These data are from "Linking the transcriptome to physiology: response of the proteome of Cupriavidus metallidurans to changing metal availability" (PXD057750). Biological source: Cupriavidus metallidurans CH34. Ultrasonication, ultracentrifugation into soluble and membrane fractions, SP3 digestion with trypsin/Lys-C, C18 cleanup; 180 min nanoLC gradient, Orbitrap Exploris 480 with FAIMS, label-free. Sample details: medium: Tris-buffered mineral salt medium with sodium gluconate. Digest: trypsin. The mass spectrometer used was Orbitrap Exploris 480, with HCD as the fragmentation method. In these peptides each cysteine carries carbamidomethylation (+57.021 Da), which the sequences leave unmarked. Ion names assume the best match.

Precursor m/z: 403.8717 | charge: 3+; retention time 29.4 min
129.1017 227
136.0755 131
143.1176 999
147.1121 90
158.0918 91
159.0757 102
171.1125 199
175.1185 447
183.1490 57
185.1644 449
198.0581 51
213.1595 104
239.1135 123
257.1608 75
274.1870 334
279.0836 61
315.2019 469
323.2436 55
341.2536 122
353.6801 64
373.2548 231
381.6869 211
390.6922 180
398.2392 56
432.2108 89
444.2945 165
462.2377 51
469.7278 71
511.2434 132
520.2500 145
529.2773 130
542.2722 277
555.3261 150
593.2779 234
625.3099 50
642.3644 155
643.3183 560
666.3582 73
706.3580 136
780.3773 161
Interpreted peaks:
| m/z | ion |
|---|---|
| 143.1176 | a2 |
| 643.3183 | y5 |
| 175.1185 | y1 |
| 542.2722 | y4 |
| 381.6869 | y6-H2O²⁺ |
| 171.1125 | b2 |
| 390.6922 | y6²⁺ |
| 780.3773 | y6 |
| 520.2500 | y9²⁺ |
| 511.2434 | y9-H2O²⁺ |
| 136.0755 | Y immonium |
| 239.1135 | internal TH |
| 159.0757 | internal TG |
| 158.0918 | y1-NH3 |
| 432.2108 | y7-H2O²⁺ |
| 469.7278 | y8²⁺ |
| 625.3099 | y5-H2O |
Peptide call: AVTGTHTGYFR (very high)
PTMs: none
Precursor mass error: -0.5 ppm
Order not fixed by the main ion series: A1-V2, G4-T5, G8-F10
Looks chimeric with: VLMM[Oxidation]PAK (2+, m/z 403.22): y1 147.1121, b2 213.1595, y3 315.2019, y4 462.2377, y5 593.2779, y6 706.3580